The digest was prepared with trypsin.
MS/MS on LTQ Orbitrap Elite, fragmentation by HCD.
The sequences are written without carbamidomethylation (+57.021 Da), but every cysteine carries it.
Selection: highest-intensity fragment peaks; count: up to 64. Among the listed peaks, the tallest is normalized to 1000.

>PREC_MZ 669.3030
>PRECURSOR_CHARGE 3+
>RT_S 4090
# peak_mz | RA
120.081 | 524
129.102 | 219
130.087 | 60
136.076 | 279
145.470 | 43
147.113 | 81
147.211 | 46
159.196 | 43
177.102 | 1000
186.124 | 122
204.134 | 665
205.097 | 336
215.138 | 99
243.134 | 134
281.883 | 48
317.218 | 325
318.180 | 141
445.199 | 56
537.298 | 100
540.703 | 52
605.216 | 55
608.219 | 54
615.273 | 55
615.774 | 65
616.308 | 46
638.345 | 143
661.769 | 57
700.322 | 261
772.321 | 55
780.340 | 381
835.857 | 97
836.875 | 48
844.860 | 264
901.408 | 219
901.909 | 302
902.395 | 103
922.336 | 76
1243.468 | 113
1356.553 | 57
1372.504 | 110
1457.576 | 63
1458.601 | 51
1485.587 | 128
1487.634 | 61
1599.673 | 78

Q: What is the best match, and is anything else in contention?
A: GFLECGICRCDTGYIGK
Match confidence: 0.99

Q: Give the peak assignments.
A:
177.102 a2
204.134 y2
120.081 Imm-F
780.340 y13++
205.097 b2
317.218 y3
901.909 y15++ isotope
136.076 Imm-Y
844.860 y14++
700.322 y12++
129.102 y1-H2O
901.408 y15++
638.345 y6
318.180 b3
243.134 int LE
186.124 y2-H2O
537.298 y5
215.138 int LE-CO
835.857 y14-H2O++
147.113 y1
615.774 y10++ isotope
130.087 y1-NH3
615.273 y10++

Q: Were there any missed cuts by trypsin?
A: 1, namely after R9.